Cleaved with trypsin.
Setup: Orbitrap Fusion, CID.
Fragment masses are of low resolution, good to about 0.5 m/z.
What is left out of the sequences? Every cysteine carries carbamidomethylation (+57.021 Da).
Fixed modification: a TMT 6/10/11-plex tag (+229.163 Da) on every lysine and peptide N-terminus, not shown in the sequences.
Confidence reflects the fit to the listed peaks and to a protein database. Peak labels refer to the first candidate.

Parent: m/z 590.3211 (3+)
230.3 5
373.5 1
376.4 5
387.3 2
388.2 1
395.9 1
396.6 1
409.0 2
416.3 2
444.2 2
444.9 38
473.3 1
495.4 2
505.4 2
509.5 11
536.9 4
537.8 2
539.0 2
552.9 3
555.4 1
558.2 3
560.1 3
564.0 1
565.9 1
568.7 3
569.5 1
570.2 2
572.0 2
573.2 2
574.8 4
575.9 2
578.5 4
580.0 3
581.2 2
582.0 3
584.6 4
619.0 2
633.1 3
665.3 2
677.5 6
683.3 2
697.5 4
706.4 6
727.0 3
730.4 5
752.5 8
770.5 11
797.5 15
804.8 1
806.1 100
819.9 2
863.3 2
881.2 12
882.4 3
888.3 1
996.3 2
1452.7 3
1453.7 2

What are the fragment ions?
y1 376.4
y2 505.4
y3 665.3
y4 752.5
y5 881.2
y7++ 677.5
b3++ 444.9
b4++ 509.5
b5++ 552.9
b6++ 633.1
b7++ 697.5
prec-H2O+++ 584.6
y5 isotope 882.4

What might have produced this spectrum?
WKDESCEK (near certain)

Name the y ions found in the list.
y1, y2, y3, y4, y5 and y7.

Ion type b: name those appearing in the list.
b3, b4, b5, b6 and b7.

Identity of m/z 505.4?
You are looking at y2 at m/z 505.4, which corresponds to the last 2 residues (EK), charge 1+.

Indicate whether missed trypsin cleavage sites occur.
1, namely after K2.